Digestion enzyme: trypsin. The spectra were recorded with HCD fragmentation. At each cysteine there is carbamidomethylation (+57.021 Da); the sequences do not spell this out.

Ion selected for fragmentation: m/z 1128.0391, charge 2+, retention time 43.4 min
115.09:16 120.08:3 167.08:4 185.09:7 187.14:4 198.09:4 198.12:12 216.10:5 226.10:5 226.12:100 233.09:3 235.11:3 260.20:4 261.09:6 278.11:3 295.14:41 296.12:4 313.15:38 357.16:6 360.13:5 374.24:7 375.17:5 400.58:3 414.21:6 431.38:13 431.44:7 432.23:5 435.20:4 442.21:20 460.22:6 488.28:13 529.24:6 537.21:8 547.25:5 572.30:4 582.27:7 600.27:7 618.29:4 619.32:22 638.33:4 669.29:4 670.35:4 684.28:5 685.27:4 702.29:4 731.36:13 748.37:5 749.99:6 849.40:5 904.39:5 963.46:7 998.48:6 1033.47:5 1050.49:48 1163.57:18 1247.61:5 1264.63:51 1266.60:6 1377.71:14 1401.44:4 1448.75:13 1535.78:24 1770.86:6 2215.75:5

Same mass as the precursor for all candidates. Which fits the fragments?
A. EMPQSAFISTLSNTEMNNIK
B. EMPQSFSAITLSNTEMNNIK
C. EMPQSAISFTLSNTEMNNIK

B fits best. Matched b and y ions per candidate: 11 for A, 14 for B and 11 for C.

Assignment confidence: secure
Peak assignments: 260.20 y2 +IK, 374.24 y3 +N, 488.28 y4 +N, 619.32 y5 +M, 748.37 y6 +E, 849.40 y7 +T, 963.46 y8 +N, 1050.49 y9 +S, 1163.57 y10 +L, 1264.63 y11 +T, 1377.71 y12 +I, 1448.75 y13 +A, 1535.78 y14 +S, 261.09 b2 +EM, 1033.47 y9-NH3, 1247.61 y11-NH3, 702.29 b6-H2O, 233.09 a2, 295.14 int. PQS-H2O, 313.15 int. PQS, 357.16 int. MPQ, 360.13 int. MNN, 460.22 int. PQSF, 547.25 int. PQSFS, 618.29 int. PQSFSA, 120.08 Imm-F